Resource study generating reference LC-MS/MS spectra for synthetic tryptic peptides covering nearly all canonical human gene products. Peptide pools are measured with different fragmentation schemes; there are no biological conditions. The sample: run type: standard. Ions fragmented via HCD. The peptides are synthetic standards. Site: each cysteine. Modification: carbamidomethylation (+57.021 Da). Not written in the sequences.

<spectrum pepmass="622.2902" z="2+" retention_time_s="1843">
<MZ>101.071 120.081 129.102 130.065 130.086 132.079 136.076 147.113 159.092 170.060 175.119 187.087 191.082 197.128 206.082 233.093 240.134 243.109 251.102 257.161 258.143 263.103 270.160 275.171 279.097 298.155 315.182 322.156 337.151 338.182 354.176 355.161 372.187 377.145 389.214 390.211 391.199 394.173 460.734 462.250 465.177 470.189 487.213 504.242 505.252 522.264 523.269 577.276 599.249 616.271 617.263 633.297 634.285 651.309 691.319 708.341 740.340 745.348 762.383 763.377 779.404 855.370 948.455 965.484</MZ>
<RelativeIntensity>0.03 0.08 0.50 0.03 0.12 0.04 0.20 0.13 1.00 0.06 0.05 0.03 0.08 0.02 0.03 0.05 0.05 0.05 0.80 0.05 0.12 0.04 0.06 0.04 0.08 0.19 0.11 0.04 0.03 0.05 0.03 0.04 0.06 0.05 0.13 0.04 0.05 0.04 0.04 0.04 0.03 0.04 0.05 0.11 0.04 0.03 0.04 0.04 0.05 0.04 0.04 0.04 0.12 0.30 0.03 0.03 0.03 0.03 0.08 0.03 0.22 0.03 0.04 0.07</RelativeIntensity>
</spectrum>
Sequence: DYWKFDNQK
Conf.: confident, 99%
Mods: none; Monoisotopic mass: 1242.5669 Da; Matched intensity: 78%; Bond coverage: 7 of 8; Precursor neutral mass: 1242.566 Da
Labelled peaks: imm. Q at 101.071, imm. F at 120.081, y1-H2O at 129.102, y1-NH3 at 130.086, imm. Y at 136.076, y1 at 147.113, imm. W at 159.092, int(NQ) at 243.109, a2 at 251.102, y2-H2O at 257.161, y2-NH3 at 258.143, int(FD) at 263.103, y2 at 275.171, b2 at 279.097, int(WK) at 315.182, y3-NH3 at 372.187, int(FDN) at 377.145, y3 at 389.214, int(KFD) at 391.199, int(WKF) at 462.250, b3 at 465.177, y4-NH3 at 487.213, y4 at 504.242, int(WKFD) at 577.276, y5-H2O at 633.297, y5-NH3 at 634.285, y5 at 651.309, b5 at 740.340, y6-NH3 at 762.383, y6 at 779.404, b6 at 855.370, y7-NH3 at 948.455, y7 at 965.484